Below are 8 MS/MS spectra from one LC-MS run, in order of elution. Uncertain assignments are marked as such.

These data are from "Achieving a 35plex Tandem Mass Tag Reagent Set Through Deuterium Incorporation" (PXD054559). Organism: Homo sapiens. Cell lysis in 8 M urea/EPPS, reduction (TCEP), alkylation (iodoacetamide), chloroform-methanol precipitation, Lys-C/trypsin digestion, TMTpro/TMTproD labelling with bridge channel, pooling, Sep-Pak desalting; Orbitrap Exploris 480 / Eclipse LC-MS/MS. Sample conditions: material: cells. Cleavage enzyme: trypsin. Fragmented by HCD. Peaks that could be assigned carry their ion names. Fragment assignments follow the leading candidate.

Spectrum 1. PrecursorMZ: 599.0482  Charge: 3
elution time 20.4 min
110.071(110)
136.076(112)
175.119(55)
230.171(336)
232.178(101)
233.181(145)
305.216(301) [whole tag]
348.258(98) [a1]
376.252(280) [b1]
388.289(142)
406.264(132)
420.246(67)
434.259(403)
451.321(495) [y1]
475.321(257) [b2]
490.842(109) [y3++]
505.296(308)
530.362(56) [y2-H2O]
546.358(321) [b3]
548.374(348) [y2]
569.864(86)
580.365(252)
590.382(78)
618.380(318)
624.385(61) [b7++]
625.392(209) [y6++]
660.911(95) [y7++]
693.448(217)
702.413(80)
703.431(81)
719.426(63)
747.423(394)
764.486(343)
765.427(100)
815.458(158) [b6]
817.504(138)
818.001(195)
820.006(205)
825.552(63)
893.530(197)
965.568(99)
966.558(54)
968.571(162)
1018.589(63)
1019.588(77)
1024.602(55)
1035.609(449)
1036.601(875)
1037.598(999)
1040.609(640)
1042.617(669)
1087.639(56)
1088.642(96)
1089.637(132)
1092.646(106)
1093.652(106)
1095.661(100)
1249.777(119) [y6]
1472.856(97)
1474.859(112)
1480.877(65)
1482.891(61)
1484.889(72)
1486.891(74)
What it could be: {"[TMTpro]-AVAPGDK[TMTpro]PK[TMTpro]": "high"}
Molecular formula: C63[13C]21H142N14[15N]6O21 | Precursor error: +2.4 ppm | Bond coverage: 6 of 8 | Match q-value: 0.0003 | Taxon: Homo sapiens | Order not fixed by the main ion series: P4-D6

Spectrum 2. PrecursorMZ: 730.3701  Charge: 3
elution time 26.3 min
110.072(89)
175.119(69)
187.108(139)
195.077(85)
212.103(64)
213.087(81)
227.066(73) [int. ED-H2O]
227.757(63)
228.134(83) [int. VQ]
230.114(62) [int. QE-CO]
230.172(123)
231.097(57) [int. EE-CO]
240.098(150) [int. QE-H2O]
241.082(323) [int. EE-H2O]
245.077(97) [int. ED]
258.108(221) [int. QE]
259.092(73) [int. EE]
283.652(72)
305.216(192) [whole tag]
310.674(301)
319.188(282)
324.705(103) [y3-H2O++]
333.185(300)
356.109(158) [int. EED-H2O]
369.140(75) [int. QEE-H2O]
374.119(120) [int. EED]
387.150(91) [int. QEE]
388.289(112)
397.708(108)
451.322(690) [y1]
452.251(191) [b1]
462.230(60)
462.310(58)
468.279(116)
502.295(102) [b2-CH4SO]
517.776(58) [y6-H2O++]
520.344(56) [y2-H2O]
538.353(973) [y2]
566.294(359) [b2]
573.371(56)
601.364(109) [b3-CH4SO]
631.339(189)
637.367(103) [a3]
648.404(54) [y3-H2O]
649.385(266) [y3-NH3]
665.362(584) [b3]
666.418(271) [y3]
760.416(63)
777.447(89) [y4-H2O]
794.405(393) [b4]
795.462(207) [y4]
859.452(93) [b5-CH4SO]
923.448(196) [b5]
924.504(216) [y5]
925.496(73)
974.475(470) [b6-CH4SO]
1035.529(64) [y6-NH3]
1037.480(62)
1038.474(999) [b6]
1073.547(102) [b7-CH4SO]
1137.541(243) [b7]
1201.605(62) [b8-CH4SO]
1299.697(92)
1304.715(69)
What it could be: {"[TMTpro]-M[Oxidation]NVEEDVQEEQSK[TMTpro]": "high"}
Molecular formula: C78[13C]14H151N19[15N]4O35S | Precursor error: +3.2 ppm | Bond coverage: 12 of 12 | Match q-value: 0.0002 | Taxon: Homo sapiens | Order not fixed by the main ion series: none

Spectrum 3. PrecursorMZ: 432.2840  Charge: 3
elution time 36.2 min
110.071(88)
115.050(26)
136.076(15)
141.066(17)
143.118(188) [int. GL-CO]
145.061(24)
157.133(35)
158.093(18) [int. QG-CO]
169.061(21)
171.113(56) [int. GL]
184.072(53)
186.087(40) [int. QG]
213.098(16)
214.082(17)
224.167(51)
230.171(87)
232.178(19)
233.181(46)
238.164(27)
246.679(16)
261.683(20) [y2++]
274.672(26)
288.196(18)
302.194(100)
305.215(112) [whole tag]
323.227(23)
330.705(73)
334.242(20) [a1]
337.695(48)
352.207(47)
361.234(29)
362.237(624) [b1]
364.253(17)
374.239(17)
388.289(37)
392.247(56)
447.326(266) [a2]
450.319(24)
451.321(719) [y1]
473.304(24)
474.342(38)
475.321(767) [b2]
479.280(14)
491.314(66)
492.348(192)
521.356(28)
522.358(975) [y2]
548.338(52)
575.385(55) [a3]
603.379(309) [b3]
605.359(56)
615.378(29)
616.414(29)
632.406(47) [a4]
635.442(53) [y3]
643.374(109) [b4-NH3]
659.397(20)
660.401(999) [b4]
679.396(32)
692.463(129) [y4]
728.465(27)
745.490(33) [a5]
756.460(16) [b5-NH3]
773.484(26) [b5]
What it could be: {"[TMTpro]-GIQGLAK[TMTpro]": "high"}
Molecular formula: C46[13C]14H105N11[15N]4O15 | Precursor error: +2.8 ppm | Bond coverage: 6 of 6 | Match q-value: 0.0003 | Taxon: Homo sapiens | Order not fixed by the main ion series: none

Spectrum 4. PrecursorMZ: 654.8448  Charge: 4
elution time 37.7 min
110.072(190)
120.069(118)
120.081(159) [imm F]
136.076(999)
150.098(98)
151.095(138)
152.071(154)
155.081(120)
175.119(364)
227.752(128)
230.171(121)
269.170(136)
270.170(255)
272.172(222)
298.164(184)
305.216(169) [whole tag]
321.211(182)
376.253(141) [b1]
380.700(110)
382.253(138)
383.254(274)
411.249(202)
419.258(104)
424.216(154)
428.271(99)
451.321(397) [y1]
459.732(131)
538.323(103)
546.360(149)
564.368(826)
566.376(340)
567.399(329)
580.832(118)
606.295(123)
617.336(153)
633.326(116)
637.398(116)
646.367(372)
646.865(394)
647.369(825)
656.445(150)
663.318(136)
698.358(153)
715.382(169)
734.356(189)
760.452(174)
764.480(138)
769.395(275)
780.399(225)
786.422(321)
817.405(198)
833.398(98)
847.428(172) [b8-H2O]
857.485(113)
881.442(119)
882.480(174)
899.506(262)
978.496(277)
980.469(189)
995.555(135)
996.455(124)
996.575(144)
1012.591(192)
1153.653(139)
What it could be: {"[TMTpro]-ASGSGGGSAALGPSGFGPSGGSGTK[TMTpro]": "low"}

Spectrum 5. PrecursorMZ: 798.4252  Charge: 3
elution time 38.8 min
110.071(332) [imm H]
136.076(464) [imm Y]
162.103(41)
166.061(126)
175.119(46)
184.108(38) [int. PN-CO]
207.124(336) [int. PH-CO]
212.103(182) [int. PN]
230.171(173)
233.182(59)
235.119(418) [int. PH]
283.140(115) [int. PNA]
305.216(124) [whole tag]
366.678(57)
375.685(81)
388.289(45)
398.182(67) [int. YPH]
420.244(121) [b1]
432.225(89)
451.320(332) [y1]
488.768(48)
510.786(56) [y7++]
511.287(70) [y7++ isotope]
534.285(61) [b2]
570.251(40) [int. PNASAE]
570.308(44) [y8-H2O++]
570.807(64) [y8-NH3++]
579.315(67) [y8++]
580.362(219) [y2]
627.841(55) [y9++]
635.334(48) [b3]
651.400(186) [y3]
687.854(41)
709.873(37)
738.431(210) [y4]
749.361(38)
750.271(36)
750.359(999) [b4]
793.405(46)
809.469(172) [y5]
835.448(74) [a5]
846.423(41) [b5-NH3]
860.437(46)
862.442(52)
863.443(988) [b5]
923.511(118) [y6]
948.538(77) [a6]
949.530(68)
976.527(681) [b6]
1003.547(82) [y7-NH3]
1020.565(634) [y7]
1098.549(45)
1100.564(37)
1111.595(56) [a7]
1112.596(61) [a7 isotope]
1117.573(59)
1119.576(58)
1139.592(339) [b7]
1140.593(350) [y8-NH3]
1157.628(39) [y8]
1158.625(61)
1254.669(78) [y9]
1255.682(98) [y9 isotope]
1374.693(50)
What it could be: {"[TMTpro]-DNTDLIYPHPNASAEK[TMTpro]": "high"}
Molecular formula: C93[13C]14H167N23[15N]4O34 | Precursor error: +0.7 ppm | Bond coverage: 15 of 15 | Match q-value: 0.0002 | Taxon: Homo sapiens | Order not fixed by the main ion series: none

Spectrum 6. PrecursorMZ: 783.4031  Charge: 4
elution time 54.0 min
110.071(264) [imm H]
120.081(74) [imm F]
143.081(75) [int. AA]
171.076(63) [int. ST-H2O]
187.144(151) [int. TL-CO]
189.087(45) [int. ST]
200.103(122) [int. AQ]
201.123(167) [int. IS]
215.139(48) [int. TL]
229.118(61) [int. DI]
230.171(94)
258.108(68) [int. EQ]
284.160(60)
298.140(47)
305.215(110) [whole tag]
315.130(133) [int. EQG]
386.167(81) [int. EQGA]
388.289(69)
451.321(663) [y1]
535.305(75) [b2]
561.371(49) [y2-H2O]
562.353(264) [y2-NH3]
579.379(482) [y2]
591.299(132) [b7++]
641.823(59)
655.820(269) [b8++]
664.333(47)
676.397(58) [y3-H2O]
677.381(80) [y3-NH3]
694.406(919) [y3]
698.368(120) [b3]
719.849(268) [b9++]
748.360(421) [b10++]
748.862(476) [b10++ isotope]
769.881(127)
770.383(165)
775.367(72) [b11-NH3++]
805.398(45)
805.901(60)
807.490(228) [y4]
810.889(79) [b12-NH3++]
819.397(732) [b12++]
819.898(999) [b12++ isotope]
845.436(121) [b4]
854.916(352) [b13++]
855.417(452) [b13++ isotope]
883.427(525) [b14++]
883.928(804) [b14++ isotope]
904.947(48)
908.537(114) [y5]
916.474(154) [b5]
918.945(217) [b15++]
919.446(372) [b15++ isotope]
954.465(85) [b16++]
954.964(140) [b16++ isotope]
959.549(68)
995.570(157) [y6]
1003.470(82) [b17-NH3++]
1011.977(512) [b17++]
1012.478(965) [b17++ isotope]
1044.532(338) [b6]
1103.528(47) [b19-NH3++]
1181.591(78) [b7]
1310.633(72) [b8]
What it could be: {"[TMTpro]-TEYFAQHEQGAAAGAADISTLDQK[TMTpro]": "high"}
Molecular formula: C124[13C]14H214N32[15N]4O46 | Precursor error: -1.0 ppm | Bond coverage: 21 of 23 | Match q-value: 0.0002 | Taxon: Homo sapiens | Order not fixed by the main ion series: T1-E2

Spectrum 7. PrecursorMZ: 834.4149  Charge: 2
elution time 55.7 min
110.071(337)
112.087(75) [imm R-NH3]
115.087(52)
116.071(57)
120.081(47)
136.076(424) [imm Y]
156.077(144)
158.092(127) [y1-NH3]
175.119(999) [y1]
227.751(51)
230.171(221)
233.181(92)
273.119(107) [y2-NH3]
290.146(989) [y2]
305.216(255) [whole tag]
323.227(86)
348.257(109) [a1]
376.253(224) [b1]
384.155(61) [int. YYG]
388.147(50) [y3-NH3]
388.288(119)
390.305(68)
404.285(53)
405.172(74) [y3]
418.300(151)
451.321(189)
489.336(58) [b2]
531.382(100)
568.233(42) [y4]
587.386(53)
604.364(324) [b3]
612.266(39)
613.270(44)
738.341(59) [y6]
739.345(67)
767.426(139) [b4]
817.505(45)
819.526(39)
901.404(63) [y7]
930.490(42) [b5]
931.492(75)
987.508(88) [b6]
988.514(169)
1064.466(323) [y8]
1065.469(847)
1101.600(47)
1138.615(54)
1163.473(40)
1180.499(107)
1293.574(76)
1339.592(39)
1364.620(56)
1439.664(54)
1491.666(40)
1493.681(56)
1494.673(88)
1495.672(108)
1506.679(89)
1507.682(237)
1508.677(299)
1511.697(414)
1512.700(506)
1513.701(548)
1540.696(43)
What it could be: {"[TMTpro]-ALDYYGLYDDR": "high"}
Molecular formula: C70[13C]7H111N15[15N]2O24 | Precursor error: -0.7 ppm | Bond coverage: 10 of 10 | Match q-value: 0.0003 | Taxon: Homo sapiens | Order not fixed by the main ion series: none

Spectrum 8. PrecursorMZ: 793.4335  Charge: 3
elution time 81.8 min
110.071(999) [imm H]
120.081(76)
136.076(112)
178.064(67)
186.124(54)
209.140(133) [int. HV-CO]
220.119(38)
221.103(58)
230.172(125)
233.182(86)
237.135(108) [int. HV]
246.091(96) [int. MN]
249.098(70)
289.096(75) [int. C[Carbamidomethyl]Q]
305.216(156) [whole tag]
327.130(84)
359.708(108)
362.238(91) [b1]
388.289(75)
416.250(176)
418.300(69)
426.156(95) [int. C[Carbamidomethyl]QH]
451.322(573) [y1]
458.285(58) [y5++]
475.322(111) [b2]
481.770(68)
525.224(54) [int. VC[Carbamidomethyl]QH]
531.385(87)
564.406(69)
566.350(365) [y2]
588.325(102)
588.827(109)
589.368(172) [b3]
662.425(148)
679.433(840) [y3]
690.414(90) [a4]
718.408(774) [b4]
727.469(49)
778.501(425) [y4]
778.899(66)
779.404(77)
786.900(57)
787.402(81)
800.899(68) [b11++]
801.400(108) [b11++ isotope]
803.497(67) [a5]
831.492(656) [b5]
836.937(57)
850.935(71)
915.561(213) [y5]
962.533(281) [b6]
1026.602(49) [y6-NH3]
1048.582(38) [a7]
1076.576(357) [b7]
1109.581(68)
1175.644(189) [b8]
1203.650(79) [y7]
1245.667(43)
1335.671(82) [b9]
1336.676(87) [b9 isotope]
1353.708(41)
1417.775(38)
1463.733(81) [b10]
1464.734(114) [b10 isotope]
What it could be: {"[TMTpro]-GLNELMNVC[Carbamidomethyl]QHVLDK[TMTpro]": "high"}
Molecular formula: C90[13C]14H174N24[15N]4O30S2 | Precursor error: +1.8 ppm | Bond coverage: 14 of 14 | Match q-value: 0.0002 | Taxon: Homo sapiens | Order not fixed by the main ion series: none